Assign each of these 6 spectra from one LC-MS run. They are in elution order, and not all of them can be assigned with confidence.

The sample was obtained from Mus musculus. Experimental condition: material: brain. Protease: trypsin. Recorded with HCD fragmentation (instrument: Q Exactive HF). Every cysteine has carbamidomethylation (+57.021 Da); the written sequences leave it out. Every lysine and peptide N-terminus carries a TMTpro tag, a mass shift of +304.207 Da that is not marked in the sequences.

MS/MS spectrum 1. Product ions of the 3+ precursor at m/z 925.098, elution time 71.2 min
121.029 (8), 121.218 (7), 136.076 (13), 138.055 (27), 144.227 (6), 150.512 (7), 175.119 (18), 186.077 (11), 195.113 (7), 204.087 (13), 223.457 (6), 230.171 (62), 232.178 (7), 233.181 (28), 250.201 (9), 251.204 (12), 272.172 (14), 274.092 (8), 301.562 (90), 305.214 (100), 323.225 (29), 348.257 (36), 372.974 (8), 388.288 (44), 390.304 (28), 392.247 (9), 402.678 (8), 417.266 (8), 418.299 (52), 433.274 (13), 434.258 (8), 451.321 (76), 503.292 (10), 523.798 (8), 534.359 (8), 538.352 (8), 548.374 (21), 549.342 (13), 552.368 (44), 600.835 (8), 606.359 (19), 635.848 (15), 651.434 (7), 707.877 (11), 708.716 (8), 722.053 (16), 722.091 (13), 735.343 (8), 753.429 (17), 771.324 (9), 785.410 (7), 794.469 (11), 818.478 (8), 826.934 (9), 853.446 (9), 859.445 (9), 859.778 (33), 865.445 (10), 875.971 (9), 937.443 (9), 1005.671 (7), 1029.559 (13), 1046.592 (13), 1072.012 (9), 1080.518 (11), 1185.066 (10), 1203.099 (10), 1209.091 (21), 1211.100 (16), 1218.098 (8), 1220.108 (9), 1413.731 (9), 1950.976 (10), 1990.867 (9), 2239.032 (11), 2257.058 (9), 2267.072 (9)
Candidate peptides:
- IMGFHRPGS[+79.9663]GS[+79.9663]EEENQTK with an M+1 precursor, 95%
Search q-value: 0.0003
Peak labels:
451.321	y1+
552.368	y2+
794.469	y4+
418.299	b1+
549.342	b2+
606.359	b3+
753.429	b4+
1046.592	b6+
523.798	b6++
600.835	b8++
534.359	y2-H2O+
1029.559	b6-NH3+
390.304	a1+
305.214	whole tag

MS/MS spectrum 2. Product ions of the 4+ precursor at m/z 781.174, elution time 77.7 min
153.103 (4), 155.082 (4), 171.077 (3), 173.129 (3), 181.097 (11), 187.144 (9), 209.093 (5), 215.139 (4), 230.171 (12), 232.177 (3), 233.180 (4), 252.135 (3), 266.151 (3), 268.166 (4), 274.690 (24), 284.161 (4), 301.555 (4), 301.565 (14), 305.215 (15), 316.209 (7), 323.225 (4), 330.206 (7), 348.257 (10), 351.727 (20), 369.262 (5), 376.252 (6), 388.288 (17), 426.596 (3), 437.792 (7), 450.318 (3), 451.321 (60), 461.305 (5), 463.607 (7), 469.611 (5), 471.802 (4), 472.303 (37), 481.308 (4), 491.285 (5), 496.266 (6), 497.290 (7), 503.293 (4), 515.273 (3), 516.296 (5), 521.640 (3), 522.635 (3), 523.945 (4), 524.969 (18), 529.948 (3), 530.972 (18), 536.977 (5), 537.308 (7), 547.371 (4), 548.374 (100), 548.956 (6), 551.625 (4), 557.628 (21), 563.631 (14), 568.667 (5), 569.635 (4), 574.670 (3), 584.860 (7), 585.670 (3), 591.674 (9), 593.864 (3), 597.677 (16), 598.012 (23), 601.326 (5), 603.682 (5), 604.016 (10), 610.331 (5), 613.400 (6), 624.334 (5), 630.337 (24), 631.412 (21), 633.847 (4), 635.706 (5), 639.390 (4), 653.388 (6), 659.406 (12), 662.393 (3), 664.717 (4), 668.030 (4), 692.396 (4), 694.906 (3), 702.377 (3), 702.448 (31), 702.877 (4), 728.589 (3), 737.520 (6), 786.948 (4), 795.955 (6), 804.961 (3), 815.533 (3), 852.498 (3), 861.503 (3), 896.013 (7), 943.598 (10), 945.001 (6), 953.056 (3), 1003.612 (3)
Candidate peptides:
- KHS[+79.9663]PQHTTTLSLSTLAT[+79.9663]PK with an M+1 precursor, 99%
Peak labels:
451.321	y1+
548.374	y2+
274.690	y2++
737.520	b1+
369.262	b1++
437.792	b2++
633.847	b5++
702.377	b6++
569.635	b9+++
631.412	y3-H3PO4+
316.209	y3-H3PO4++
702.448	y4-H3PO4+
351.727	y4-H3PO4++
815.533	y5-H3PO4+
1003.612	y7-H3PO4+
943.598	b3-H3PO4+
472.303	b3-H3PO4++
584.860	b5-H3PO4++
653.388	b6-H3PO4++
804.961	b9-H3PO4++
861.503	b10-H3PO4++
945.001	b11-H2O++
187.144	int TL-CO
215.139	int TL
305.215	whole tag
702.877	b6++ 13C

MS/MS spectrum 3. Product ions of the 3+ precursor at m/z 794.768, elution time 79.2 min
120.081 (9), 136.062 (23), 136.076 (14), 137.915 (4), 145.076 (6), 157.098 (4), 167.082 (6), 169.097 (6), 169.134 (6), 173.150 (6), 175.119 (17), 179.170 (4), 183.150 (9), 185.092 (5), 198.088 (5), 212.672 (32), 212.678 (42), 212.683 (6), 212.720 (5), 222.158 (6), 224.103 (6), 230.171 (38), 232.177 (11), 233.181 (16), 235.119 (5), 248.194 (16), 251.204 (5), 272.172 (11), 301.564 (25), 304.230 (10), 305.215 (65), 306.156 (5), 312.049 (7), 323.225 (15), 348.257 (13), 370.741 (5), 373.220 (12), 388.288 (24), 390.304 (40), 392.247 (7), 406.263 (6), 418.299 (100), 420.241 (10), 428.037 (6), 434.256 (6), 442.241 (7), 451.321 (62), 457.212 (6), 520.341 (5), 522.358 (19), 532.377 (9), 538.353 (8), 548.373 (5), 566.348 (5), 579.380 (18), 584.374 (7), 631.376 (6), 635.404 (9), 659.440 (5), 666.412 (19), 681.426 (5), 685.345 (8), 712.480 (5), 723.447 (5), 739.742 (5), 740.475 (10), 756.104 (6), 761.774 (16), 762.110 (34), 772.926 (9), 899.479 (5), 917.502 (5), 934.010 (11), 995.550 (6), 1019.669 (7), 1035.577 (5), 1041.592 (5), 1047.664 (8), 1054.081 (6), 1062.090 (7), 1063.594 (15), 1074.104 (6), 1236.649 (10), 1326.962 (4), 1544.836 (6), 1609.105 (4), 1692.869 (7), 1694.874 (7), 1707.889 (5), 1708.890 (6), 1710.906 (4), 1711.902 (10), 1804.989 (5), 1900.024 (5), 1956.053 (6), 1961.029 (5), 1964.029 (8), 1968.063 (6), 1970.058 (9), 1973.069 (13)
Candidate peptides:
- LPS[+79.9663]RPPLPGSGGSQSGAK with an M+1 precursor, 98%
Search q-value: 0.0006
Peak labels:
451.321	y1+
522.358	y2+
579.380	y3+
666.412	y4+
995.550	y8+
1236.649	y11+
418.299	b1+
584.374	b3-H3PO4+
740.475	b4-H3PO4+
370.741	b4-H3PO4++
917.502	b5-H2O+
1047.664	b7-H3PO4+
390.304	a1+
761.774	parent-H3PO4+++
305.215	whole tag
762.110	parent-H3PO4+++ 13C

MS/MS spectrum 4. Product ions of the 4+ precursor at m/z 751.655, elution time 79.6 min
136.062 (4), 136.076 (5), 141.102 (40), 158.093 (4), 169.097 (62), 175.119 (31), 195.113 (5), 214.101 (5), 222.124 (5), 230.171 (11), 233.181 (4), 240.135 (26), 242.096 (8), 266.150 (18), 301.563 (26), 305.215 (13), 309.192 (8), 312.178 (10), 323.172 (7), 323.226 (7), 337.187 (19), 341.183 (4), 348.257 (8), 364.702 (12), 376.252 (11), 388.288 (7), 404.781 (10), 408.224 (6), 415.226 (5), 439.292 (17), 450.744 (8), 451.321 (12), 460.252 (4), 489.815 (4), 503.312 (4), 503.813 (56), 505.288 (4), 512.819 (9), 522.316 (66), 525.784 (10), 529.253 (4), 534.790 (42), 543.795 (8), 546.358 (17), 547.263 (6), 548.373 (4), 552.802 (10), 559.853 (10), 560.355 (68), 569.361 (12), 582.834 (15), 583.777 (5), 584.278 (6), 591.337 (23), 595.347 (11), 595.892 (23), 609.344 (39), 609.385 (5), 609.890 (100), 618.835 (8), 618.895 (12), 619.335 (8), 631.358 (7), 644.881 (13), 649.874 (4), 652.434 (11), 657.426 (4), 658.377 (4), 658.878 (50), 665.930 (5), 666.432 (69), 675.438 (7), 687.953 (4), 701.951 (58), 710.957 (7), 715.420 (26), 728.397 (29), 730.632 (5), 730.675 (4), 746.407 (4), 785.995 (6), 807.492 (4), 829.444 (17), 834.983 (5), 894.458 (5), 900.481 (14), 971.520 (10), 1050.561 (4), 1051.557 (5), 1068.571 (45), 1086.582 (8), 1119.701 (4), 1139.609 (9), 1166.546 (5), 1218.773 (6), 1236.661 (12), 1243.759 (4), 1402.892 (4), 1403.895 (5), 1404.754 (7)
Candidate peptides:
- AKS[+79.9663]ELVLAPAPAPAATHS[+79.9663]PLHR with an M+1 precursor, 95%
- AKS[+79.9663]ELVLAPAPAPAAT[+79.9663]HSPLHR with an M+1 precursor, 5%
These differ only in where the modification sits.
Peak labels, assuming the first:
175.119	y1+
312.178	y2+
522.316	y4+
1166.546	y10+
583.777	y10++
376.252	b1+
404.781	b2++
552.802	b4++
609.344	b5++
658.878	b6++
715.420	b7++
834.983	b10++
158.093	y1-NH3+
505.288	y4-NH3+
591.337	y5-H3PO4+
728.397	y6-H3PO4+
364.702	y6-H3PO4++
829.444	y7-H3PO4+
415.226	y7-H3PO4++
900.481	y8-H3PO4+
450.744	y8-H3PO4++
971.520	y9-H3PO4+
1068.571	y10-H3PO4+
534.790	y10-H3PO4++
1139.609	y11-H3PO4+
1236.661	y12-H3PO4+
618.835	y12-H3PO4++
1404.754	y14-H3PO4+
439.292	b3-H3PO4++
1086.582	b4-H2O+
503.813	b4-H3PO4++
543.795	b4-H2O++
1119.701	b5-H3PO4+
560.355	b5-H3PO4++
1218.773	b6-H3PO4+
609.890	b6-H3PO4++
649.874	b6-H2O++
666.432	b7-H3PO4++
1402.892	b8-H3PO4+
701.951	b8-H3PO4++
785.995	b10-H3PO4++
348.257	a1+
141.102	int AP-CO
169.097	int AP
240.135	int APA
266.150	int PAP
337.187	int APAP
341.183	int PAAT
408.224	int PAPAA
305.215	whole tag
584.278	y10++ 13C
619.335	y12-H3PO4++ 13C
1403.895	b8-H3PO4+ 13C

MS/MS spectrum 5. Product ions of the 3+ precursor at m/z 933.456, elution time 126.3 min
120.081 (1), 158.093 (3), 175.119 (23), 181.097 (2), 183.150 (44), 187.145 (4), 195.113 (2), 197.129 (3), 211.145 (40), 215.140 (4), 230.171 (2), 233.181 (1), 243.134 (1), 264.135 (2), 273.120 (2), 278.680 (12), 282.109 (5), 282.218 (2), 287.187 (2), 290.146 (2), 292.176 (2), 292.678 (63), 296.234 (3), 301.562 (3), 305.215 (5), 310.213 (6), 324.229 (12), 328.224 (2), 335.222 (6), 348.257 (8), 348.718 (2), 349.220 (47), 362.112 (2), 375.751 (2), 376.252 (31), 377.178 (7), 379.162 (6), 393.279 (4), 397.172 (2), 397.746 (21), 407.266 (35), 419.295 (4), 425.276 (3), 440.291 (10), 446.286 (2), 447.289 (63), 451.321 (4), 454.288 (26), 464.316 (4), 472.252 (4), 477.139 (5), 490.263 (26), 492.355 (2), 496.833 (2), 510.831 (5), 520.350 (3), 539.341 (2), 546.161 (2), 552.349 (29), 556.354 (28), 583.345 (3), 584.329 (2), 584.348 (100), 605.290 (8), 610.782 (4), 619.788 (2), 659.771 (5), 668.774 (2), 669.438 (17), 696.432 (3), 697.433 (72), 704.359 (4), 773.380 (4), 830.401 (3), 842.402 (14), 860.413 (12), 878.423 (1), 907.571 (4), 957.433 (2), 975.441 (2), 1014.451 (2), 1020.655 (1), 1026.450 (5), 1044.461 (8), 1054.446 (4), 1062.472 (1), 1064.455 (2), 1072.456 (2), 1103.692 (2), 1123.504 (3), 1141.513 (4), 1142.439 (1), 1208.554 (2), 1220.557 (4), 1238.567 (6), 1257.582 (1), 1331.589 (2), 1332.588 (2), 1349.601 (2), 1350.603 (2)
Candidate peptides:
- AAHLPLLT[+79.9663]IEPPSDSS[+79.9663]VDLSDR with an M+1 precursor, 60%
- AAHLPLLT[+79.9663]IEPPSDS[+79.9663]SVDLSDR with an M+1 precursor, 15%
- AAHLPLLT[+79.9663]IEPPS[+79.9663]DSSVDLSDR with an M+1 precursor, 15%
- AAHLPLLTIEPPS[+79.9663]DSS[+79.9663]VDLSDR with an M+1 precursor, 10%
These differ only in where the modification sits.
Peak labels, assuming the first:
175.119	y1+
290.146	y2+
377.178	y3+
490.263	y4+
605.290	y5+
704.359	y6+
376.252	b1+
447.289	b2+
584.348	b3+
292.678	b3++
697.433	b4+
349.220	b4++
397.746	b5++
907.571	b6+
454.288	b6++
1020.655	b7+
510.831	b7++
158.093	y1-NH3+
273.120	y2-NH3+
472.252	y4-H2O+
773.380	y7-H3PO4+
860.413	y8-H3PO4+
975.441	y9-H3PO4+
1062.472	y10-H3PO4+
1142.439	y10-H2O+
668.774	y12-H2O++
1103.692	b8-H3PO4+
552.349	b8-H3PO4++
348.257	a1+
419.295	a2+
556.354	a3+
669.438	a4+
183.150	int LP-CO
195.113	int PP
211.145	int LP
215.140	int IE-CO
243.134	int IE
324.229	int LPL
397.172	int PPSD
305.215	whole tag

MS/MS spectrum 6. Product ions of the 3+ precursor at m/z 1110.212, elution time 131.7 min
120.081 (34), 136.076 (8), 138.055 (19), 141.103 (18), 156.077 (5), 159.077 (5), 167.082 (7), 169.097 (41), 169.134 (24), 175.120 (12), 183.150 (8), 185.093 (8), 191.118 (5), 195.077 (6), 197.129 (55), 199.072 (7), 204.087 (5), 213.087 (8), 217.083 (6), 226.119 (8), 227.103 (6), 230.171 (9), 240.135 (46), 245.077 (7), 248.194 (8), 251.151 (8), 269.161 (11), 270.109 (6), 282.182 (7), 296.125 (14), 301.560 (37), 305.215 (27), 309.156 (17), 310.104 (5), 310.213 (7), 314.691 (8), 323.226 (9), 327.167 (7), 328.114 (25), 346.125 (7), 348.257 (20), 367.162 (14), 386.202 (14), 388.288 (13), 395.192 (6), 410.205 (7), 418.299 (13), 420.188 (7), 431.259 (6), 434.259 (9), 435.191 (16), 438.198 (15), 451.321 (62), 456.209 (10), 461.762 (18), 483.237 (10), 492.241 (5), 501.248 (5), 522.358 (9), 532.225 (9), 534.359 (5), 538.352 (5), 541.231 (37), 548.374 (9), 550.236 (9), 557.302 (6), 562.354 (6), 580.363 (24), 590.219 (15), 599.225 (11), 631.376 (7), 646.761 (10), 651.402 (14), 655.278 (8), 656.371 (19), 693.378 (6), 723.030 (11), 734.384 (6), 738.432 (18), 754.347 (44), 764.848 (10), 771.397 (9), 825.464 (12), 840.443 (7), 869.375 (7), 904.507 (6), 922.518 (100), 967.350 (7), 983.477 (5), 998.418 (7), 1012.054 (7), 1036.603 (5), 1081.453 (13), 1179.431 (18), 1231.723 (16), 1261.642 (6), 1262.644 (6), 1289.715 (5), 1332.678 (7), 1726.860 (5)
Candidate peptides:
- GS[+79.9663]GS[+79.9663]VDETLFALPAASEPVIPSSAEK with an M+1 precursor, 90%
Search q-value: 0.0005
Peak labels:
451.321	y1+
580.363	y2+
651.402	y3+
738.432	y4+
825.464	y5+
922.518	y6+
461.762	y6++
1231.723	y9+
967.350	b6+
562.354	y2-H2O+
904.507	y6-H2O+
431.259	b2-H3PO4+
655.278	b4-H3PO4+
754.347	b5-H3PO4+
869.375	b6-H3PO4+
998.418	b7-H3PO4+
1179.431	b8-H2O+
240.135	int PAA
282.182	int ALP
310.213	int PVI
327.167	int PAAS
328.114	int DET-H2O
346.125	int DET
456.209	int PAASE
120.081	Imm-F
305.215	whole tag